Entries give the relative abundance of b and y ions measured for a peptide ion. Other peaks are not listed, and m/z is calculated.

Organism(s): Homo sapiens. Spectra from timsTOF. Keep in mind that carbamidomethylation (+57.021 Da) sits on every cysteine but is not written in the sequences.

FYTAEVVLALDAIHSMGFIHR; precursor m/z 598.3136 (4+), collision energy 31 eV
311.139  274 [b2]
412.187  647 [b3]
492.745  999 [y8++]
584.806  725 [y10++]
612.266  950 [b5]
629.352  506 [y5]
642.319  809 [y11++]
698.861  260 [y12++]
711.335  661 [b6]
734.380  753 [y13++]
760.392  598 [y6]
790.922  915 [y14++]
810.403  422 [b7]
840.456  661 [y15++]
847.424  802 [y7]
923.487  689 [b8]
984.483  415 [y8]
994.524  331 [b9]

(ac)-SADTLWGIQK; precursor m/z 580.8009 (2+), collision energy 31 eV
316.114  298 [b3]
417.162  736 [b4]
445.277  230 [y4]
530.246  591 [b5]
631.356  999 [y5]
716.325  272 [b6]
744.440  196 [y6]
773.346  425 [b7]
845.488  289 [y7]
960.515  901 [y8]
1031.552  251 [y9]

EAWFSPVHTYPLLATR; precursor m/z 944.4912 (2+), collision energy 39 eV
621.267  561 [b5]
670.425  999 [y6]
1055.495  238 [b9]
1267.716  323 [y11]
1354.748  377 [y12]

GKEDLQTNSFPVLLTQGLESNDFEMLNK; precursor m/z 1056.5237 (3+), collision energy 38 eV
261.156  494 [y2]
374.240  528 [y3]
505.280  517 [y4]
634.323  567 [y5]
658.828  719 [b12++]
670.314  528 [y11++]
671.336  253 [b6]
698.824  286 [y12++]
715.370  348 [b13++]
762.854  999 [y13++]
771.912  668 [b14++]
772.384  281 [b7]
781.391  247 [y6]
813.377  645 [y14++]
822.436  488 [b15++]
869.919  859 [y15++]
886.427  455 [b8]
886.465  662 [b16++]
896.418  174 [y7]
914.976  208 [b17++]
926.461  359 [y16++]
971.518  730 [b18++]
973.458  298 [b9]
1010.461  253 [y8]
1024.522  258 [y18++]
1036.039  528 [b19++]
1079.555  410 [b20++]
1097.493  410 [y9]
1098.056  337 [y19++]
1120.527  370 [b10]
1194.090  365 [b22++]
1198.594  471 [y21++]
1217.580  410 [b11]
1226.536  292 [y10]
1313.147  314 [y23++]
1316.648  853 [b12]
1332.145  483 [b24++]
1339.620  382 [y11]
1396.641  208 [y12]
1397.666  157 [b25++]
1454.208  701 [b26++]
1511.229  393 [b27++]
1524.700  348 [y13]
1542.816  129 [b14]

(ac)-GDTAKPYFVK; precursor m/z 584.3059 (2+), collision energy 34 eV
316.114  726 [b3]
387.151  492 [b4]
393.250  560 [y3]
515.246  628 [b5]
556.313  659 [y4]
612.299  257 [b6]
653.366  969 [y5]
775.362  711 [b7]
781.461  492 [y6]
852.498  522 [y7]
922.430  553 [b8]
953.545  999 [y8]
1021.499  310 [b9]
1068.572  772 [y9]

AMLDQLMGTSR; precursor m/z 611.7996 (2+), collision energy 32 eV
203.085  178 [b2]
316.169  124 [b3]
363.199  59 [y3]
420.220  256 [y4]
431.196  249 [b4]
551.261  999 [y5]
559.254  85 [b5]
664.345  709 [y6]
672.339  352 [b6]
792.403  735 [y7]
803.379  117 [b7]
860.400  156 [b8]
907.430  552 [y8]
961.448  55 [b9]
1020.514  336 [y9]
1151.555  73 [y10]

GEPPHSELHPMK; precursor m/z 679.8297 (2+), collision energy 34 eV
375.206  932 [y3]
512.265  999 [y4]
518.236  403 [b5]
625.349  261 [y5]
754.392  432 [y6]
841.424  798 [y7]
978.483  716 [y8]
984.453  500 [b9]
1075.535  171 [y9]
1172.588  410 [y10]

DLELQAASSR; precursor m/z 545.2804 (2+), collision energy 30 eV
229.118  196 [b2]
262.151  89 [y2]
349.183  231 [y3]
358.161  517 [b3]
420.220  354 [y4]
471.245  118 [b4]
491.257  801 [y5]
599.304  86 [b5]
619.316  999 [y6]
670.341  120 [b6]
732.400  682 [y7]
741.378  69 [b7]
861.442  234 [y8]

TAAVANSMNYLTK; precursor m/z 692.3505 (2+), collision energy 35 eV
244.129  204 [b3]
248.160  278 [y2]
343.198  193 [b4]
361.245  270 [y3]
414.235  219 [b5]
524.308  68 [y4]
528.278  290 [b6]
615.310  329 [b7]
638.351  298 [y5]
746.350  201 [b8]
769.391  91 [y6]
856.423  139 [y7]
970.466  253 [y8]
1023.456  65 [b10]
1041.503  999 [y9]
1136.541  199 [b11]
1140.572  250 [y10]
1211.609  224 [y11]
1237.588  375 [b12]
1282.646  148 [y12]

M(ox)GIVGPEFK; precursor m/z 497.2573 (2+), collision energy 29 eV
294.181  434 [y2]
318.148  533 [b3]
423.224  533 [y3]
474.238  340 [b5]
520.277  796 [y4]
577.298  439 [y5]
676.366  999 [y6]
789.451  225 [y7]
846.472  247 [y8]

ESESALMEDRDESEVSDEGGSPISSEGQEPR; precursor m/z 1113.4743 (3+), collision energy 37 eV
401.214  741 [y3]
550.273  838 [y10++]
802.369  411 [y7]
816.361  677 [y16++]
854.354  999 [b15++]
889.401  685 [y8]
930.416  395 [y18++]
1076.927  467 [b20++]
1099.538  411 [y10]
1120.443  491 [b21++]
1225.511  379 [b23++]
1263.516  330 [b11]
1300.613  298 [y13]
1361.573  588 [y25++]

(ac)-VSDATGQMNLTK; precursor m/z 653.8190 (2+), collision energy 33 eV
229.118  291 [b2]
248.160  235 [y2]
344.145  189 [b3]
361.245  503 [y3]
415.182  352 [b4]
475.287  284 [y4]
516.230  299 [b5]
573.251  189 [b6]
606.328  231 [y5]
701.310  291 [b7]
734.387  220 [y6]
791.408  726 [y7]
832.351  193 [b8]
892.456  999 [y8]
946.393  220 [b9]
963.493  488 [y9]
1059.478  276 [b10]
1078.520  465 [y10]
1160.525  159 [b11]
1165.552  496 [y11]